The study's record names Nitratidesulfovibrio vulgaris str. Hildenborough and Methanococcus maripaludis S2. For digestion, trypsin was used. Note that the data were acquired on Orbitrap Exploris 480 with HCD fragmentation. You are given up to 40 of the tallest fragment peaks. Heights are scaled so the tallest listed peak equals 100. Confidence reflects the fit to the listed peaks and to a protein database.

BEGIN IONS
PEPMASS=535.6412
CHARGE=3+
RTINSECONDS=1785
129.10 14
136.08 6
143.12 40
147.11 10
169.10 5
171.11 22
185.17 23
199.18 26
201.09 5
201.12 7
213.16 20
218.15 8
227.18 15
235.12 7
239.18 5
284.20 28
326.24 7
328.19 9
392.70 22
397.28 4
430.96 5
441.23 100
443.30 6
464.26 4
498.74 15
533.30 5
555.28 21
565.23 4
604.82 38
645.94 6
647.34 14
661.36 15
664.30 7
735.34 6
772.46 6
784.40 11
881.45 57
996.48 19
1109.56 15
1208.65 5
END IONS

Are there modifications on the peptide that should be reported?
Negative.

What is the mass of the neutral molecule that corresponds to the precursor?
Subtract 1.00728 from the m/z and multiply the result by 3: 1603.902 Da.

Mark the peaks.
{"147.11": "y1 +K", "218.15": "y2 +A", "533.30": "y5 +SEV", "647.34": "y6 +N", "784.40": "y7 +H", "392.70": "y7++", "881.45": "y8 +P", "441.23": "y8++", "996.48": "y9 +D", "498.74": "y9++", "1109.56": "y10 +L", "555.28": "y10++", "604.82": "y11++ +V", "661.36": "y12++ +I", "171.11": "b2 +GL", "284.20": "b3 +L", "397.28": "b4 +I", "129.10": "y1-H2O", "201.12": "y2-NH3", "143.12": "a2", "185.17": "internal-IV-CO", "199.18": "internal-LL-CO", "213.16": "internal-IV", "227.18": "internal-LL", "235.12": "internal-PH", "326.24": "internal-LIV", "328.19": "internal-VLD", "664.30": "internal-PHNSEV"}

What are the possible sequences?
GLLIVLDPHNSEVAK
Estimated confidence: secure
Alternative assignments: -

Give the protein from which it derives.
Transcription elongation factor Spt4 (rpoE2, Q6M031, Methanococcus maripaludis), residues 29 to 43.

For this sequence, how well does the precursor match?
That is an error of +5.2 ppm, since the calculated m/z is 535.6384.

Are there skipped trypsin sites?
There are none.

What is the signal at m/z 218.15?
The signal at m/z 218.15 corresponds to y2, namely the last 2 residues (AK), charge 1+.